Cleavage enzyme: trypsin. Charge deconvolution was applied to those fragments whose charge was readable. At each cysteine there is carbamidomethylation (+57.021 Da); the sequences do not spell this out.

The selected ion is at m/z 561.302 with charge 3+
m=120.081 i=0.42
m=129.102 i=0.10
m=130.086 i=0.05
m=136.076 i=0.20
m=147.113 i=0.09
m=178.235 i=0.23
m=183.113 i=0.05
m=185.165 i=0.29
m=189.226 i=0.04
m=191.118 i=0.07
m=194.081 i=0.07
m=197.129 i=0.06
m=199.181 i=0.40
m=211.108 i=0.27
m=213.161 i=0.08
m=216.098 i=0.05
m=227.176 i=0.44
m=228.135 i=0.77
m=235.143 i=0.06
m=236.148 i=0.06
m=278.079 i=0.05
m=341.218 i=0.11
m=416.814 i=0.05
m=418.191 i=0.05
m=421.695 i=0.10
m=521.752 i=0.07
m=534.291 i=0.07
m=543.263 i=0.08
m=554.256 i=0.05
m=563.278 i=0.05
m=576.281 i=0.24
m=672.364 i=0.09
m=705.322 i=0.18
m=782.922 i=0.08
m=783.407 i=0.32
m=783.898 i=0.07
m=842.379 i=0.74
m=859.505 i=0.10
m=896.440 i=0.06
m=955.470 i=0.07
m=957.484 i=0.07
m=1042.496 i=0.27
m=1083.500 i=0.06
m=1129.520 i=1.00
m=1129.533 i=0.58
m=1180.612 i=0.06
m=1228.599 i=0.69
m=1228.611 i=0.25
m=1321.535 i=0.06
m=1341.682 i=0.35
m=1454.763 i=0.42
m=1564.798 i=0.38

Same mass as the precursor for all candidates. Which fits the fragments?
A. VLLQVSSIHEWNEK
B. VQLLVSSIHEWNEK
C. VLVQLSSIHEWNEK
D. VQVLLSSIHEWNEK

B, that is, VQLLVSSIHEWNEK. The counts of b and y ions that match are 11 for A, 14 for B, 10 for C and 11 for D.

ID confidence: 0.99
Matched peaks: 129.10 y1-H2O, 130.09 y1-NH3, 147.11 y1, 185.17 int(LV-CO), 199.18 int(LL-CO), 211.11 b2-NH3, 213.16 int(LV), 227.18 int(LL), 228.14 b2, 341.22 b3, 421.70 y6(2+), 521.75 y8(2+), 576.28 y4, 705.32 y5, 783.41 y13-NH3(2+), 842.38 y6, 955.47 y7, 1042.50 y8, 1129.53 y9, 1228.60 y10, 1341.68 y11, 1454.76 y12